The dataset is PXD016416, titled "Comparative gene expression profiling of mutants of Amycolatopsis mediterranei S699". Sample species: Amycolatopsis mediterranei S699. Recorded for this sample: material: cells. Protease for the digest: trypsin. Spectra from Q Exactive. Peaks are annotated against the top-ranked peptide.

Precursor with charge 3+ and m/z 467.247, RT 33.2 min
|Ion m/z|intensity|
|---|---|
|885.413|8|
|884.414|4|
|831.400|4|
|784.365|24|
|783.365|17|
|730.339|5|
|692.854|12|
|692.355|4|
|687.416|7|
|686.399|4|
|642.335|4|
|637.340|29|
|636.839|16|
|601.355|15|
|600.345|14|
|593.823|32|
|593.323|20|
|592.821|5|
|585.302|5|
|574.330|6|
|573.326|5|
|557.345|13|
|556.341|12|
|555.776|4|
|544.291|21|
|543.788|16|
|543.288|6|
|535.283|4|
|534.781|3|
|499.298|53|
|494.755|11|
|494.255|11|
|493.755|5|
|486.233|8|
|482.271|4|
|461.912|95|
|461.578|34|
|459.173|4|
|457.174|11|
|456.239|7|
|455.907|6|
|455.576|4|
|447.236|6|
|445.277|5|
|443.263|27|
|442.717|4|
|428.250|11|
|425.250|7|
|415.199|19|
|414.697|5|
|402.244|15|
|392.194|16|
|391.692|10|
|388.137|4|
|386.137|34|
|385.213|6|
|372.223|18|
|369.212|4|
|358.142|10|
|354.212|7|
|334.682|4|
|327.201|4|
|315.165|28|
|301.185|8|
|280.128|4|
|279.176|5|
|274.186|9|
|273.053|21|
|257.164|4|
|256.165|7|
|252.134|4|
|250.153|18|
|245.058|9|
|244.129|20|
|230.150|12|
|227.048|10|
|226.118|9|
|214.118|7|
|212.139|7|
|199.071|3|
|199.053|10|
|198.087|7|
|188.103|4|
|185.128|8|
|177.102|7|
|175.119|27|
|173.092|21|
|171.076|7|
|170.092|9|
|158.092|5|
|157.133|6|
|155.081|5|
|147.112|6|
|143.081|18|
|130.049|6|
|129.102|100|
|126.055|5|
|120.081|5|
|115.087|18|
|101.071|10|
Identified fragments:
101.071 → a1
158.092 → y1-17
175.119 → y1
188.103 → a2
198.087 → b2-18
199.071 → b2-17
250.153 → y4^2
274.186 → y2
315.165 → b3
391.692 → b7-18^2
402.244 → y3
482.271 → y4-17
486.233 → int. VRDD
493.755 → y8^2
499.298 → y4
543.288 → y9^2
592.821 → y10^2
600.345 → y5
783.365 → b7-17
884.414 → b8-17
Putative peptide: QSVVRDDTPQVR (very high)
Calculated mass: 1398.7215 Da
Matched intensity: 20%
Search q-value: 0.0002
From protein: Large ribosomal subunit protein uL30 (rpmD, A0A9R0NRF3)
Residues: 33-44
Residues the ladder does not order: Q1-S2, R5-D7